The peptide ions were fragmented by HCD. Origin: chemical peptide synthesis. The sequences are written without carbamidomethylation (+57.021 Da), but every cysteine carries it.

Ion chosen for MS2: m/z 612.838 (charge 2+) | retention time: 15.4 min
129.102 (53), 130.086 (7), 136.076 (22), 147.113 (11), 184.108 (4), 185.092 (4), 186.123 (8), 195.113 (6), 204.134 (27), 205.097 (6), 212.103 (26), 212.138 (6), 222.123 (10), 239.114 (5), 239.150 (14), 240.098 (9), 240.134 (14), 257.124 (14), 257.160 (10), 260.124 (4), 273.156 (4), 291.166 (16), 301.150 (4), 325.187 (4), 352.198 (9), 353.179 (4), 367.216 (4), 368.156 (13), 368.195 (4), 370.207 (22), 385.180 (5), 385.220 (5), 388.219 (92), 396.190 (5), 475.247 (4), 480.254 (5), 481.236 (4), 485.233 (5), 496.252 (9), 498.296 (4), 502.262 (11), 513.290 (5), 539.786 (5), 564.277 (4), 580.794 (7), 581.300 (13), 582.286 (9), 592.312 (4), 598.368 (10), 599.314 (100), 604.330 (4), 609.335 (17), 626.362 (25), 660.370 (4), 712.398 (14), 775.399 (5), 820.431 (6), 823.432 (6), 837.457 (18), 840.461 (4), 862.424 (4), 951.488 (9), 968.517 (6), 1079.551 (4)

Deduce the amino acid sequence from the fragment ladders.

From precursor m/z 612.838 and charge 2+, the neutral mass comes to 1223.661 Da.

y series from the C-terminal end, starting value H2O + H+ (19.018):
y1 147.113: +128.095 = K
y2 204.134: +57.021 = G
y3 291.166: +87.032 = S
y4 388.219: +97.053 = P
y5 502.262: +114.043 = N
y6 599.314: +97.052 = P
y7 712.398: +113.084 = L/I
y8 840.461: +128.063 = Q
y9 968.517: +128.056 = Q
How far from the last y ion to MH+? 256.15 = a mass that would fit K + Q

b series, N-terminal residue first, counted from a proton (1.007):
b2 257.160: +256.153 = a mass that would fit K + Q
b3 385.220: +128.060 = Q
b5 626.362: +241.142 = a mass that would fit L/I + Q
b7 837.457: +211.095 = a mass that would fit N + P

Combined: [gap 256.153]QQLPNPSGK. These steps give only the mass of each gap. L is written for L/I.

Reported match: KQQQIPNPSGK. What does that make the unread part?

Gap 256.153 -> KQ (256.154)
Calculated mass 1223.662 Da; observed 1223.661 Da.

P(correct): 99%
Fragment ions: 147.11 (y1), 204.13 (y2), 291.17 (y3), 388.22 (y4), 502.26 (y5), 599.31 (y6), 712.40 (y7), 840.46 (y8), 968.52 (y9), 257.16 (b2), 385.22 (b3), 626.36 (b5), 837.46 (b7), 539.79 (b10++), 129.10 (y1-H2O), 130.09 (y1-NH3), 186.12 (y2-H2O), 273.16 (y3-H2O), 370.21 (y4-H2O), 485.23 (y5-NH3), 581.30 (y6-H2O), 582.29 (y6-NH3), 823.43 (y8-NH3), 951.49 (y9-NH3), 1079.55 (y10-NH3), 239.15 (b2-H2O), 240.13 (b2-NH3), 368.20 (b3-NH3), 496.25 (b4-NH3), 609.34 (b5-NH3), 820.43 (b7-NH3), 598.37 (a5), 604.33 (p-NH3++), 184.11 (internal-PN-CO), 185.09 (internal-PS), 212.10 (internal-PN), 257.12 (internal-QQ), 325.19 (internal-IPN), 385.18 (internal-QQQ), 396.19 (internal-PNPS)